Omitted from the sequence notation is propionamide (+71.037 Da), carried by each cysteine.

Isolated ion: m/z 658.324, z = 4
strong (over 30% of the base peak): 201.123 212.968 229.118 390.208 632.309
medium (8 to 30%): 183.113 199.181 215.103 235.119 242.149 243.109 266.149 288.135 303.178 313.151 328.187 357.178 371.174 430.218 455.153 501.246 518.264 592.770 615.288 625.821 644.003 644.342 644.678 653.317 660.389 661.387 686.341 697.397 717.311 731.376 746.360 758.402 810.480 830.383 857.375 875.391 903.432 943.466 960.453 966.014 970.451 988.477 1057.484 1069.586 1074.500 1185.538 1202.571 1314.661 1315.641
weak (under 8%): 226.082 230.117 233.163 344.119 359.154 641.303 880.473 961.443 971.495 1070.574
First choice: AGTTWTQEIVDLIQNGGDVNQSQR - high
Chemical formula: C110H176N34O41 | Matched intensity: 43% | Cleavages seen: 14 of 23
Peak labels:
b3+	230.12
y2+	303.18
b4-H2O+	313.15
internal-IVD	328.19
internal-NGGD	344.12
internal-TQE	359.15
y3+	390.21
y4-NH3+	501.25
y4+	518.26
y11-H2O++	592.77
y5-NH3+	615.29
y5+	632.31
y6+	731.38
b7+	746.36
b8-H2O+	857.38
b8+	875.39
y8+	903.43
y9+	960.45
b9-H2O+	970.45
b9+	988.48
y10-NH3+	1057.48
y10+	1074.50
b11-NH3+	1185.54
b11+	1202.57
b12+	1315.64

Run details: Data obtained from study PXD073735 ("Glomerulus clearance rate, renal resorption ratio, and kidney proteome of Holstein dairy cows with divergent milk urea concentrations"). The sample material stems from Bos taurus. Recorded for this sample: strain: German Holstein; material: kidney cortex and medulla; medium: total mixed ration, 15% crude protein. Protease: trypsin. Spectra from Q Exactive HF.